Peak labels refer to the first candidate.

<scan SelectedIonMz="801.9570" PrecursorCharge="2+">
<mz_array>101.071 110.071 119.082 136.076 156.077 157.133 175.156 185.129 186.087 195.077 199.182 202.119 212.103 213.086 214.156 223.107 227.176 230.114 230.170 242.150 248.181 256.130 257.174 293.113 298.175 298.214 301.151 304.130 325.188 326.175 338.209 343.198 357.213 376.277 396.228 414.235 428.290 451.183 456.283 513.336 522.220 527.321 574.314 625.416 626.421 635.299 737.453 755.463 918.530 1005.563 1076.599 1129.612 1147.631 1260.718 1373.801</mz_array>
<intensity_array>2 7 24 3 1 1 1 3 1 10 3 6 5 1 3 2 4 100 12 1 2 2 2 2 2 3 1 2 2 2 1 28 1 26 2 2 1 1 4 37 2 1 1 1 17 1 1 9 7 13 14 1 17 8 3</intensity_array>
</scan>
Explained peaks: 376.28 -> y1, 513.34 -> y2, 626.42 -> y3, 755.46 -> y4, 918.53 -> y5, 1005.56 -> y6, 1076.60 -> y7, 1147.63 -> y8, 1260.72 -> y9, 1373.80 -> y10, 230.11 -> b2, 343.20 -> b3, 456.28 -> b4, 527.32 -> b5, 737.45 -> y4-H2O, 212.10 -> b2-H2O, 213.09 -> b2-NH3, 325.19 -> b3-H2O, 326.18 -> b3-NH3, 202.12 -> a2, 428.29 -> a4, 157.13 -> internal LA-CO, 185.13 -> internal LA, 199.18 -> internal IL-CO, 214.16 -> internal QI-CO, 227.18 -> internal IL, 242.15 -> internal QI, 293.11 -> internal YE, 298.21 -> internal ILA, 451.18 -> internal ASYE, 101.07 -> imm(Q), 110.07 -> imm(H), 136.08 -> imm(Y), 230.17 -> intact tag
Matches:
1. TQILAASYELHK[TMT6plex] 0.99
PTMs: a TMT 6/10/11-plex tag on K12
Formula: C70[13C]4H120N17[15N]O21
Cleavages seen: 10 of 11
From protein: Spectrin beta chain, non-erythrocytic 1 (Sptbn1, Q62261)
Species: Mus musculus

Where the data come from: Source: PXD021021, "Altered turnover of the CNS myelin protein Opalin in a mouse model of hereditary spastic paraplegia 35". The sample material stems from Mus musculus. Myelin purified from brain by sucrose gradient; acetone precipitation, DTT reduction, acrylamide alkylation, trypsin digestion, TMTsixplex labelling, OFFGEL fractionation (12 fractions), StageTip desalting; Easy-nLC C18 60 min gradient, Orbitrap Velos HCD top10. Recorded for this sample: material: brain myelin; mixed conditions: wild type and FA2H knockout at 6, 13 and 17 months. Digest: trypsin. The measurements were made on LTQ Orbitrap Velos. Where isotope peaks gave a fragment's charge, it was converted to its singly charged m/z.